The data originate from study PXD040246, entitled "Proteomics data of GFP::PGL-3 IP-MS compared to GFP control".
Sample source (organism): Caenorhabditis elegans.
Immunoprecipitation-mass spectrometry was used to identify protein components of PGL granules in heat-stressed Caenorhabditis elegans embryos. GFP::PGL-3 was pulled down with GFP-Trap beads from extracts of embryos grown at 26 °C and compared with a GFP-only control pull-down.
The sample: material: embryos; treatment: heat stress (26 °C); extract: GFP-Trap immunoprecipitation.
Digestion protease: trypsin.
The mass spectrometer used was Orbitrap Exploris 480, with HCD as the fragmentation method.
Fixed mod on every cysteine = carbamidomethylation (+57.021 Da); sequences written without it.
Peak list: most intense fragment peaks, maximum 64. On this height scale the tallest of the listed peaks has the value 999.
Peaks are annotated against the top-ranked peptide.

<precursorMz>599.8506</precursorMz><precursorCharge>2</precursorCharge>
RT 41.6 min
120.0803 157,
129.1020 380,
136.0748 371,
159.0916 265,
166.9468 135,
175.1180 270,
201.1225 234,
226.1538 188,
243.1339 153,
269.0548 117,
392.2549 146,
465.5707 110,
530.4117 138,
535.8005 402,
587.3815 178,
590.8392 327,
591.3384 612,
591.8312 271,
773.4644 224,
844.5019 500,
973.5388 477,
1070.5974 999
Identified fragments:
y(1) +R 175.1180
y(5) 587.3815
y(6) +W 773.4644
y(7) +A 844.5019
y(8) +E 973.5388
y(9) +P 1070.5974
y(9)^2+ 535.8005
b(2) +KP 226.1538
precursor-H2O^2+ 590.8392
precursor-NH3^2+ 591.3384
internal-LS 201.1225
imm. W 159.0916
Suggested sequence: KPEAWLSVIR
Estimated probability: 99%
Chemical formula: C56H91N15O14
Calculated monoisotopic mass: 1197.6870 Da
Mass error: -0.3 ppm
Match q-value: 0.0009
Protein: Dot/Icm T4SS effector (CELE_R05H10.3, G5EDL4)
Location: 119-128
Protein's organism: Caenorhabditis elegans
Observed mass: 1197.687 Da
Order taken from the database: L6-I9